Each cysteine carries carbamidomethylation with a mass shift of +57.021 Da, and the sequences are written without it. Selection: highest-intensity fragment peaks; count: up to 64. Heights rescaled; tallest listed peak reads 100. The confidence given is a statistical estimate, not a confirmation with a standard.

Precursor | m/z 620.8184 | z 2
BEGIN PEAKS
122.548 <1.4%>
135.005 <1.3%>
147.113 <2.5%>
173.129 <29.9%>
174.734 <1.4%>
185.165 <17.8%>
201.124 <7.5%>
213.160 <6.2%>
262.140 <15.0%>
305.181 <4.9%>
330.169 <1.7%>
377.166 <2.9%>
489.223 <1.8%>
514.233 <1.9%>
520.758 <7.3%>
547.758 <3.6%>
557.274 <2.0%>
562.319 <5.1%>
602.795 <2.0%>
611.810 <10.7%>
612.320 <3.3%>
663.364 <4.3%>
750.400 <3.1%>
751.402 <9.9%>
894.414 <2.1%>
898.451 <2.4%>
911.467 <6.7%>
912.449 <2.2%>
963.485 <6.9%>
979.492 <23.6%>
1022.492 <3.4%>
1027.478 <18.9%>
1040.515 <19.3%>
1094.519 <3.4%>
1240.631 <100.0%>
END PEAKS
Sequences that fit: {"SIEALRGHDDK": "99%"}
Modified residues: none; Intensity explained: 71%; Bonds covered: 6 of 10; Neutral mass: 1239.622 Da
Marked peaks: 147.113 = y1, 173.129 = a2, 201.124 = b2, 262.140 = y2, 330.169 = b3, 377.166 = y3, 514.233 = y4, 520.758 = y9²⁺, 547.758 = b10²⁺, 611.810 = precursor-H2O²⁺, 911.467 = y8, 979.492 = b9, 1022.492 = y9-H2O, 1040.515 = y9, 1094.519 = b10, 1240.631 = precursor

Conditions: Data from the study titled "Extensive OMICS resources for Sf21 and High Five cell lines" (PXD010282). Organisms in this study: Spodoptera frugiperda and Trichoplusia ni. Conditions of this sample: strain: High Five; material: cells; extract: tryptic peptides, high pH reversed-phase prefractionated; method: MaxQuant Andromeda peak list, HCD FTMS. The protein sample was treated with trypsin for digestion. The software merged each recognised isotope cluster into one peak at charge 1.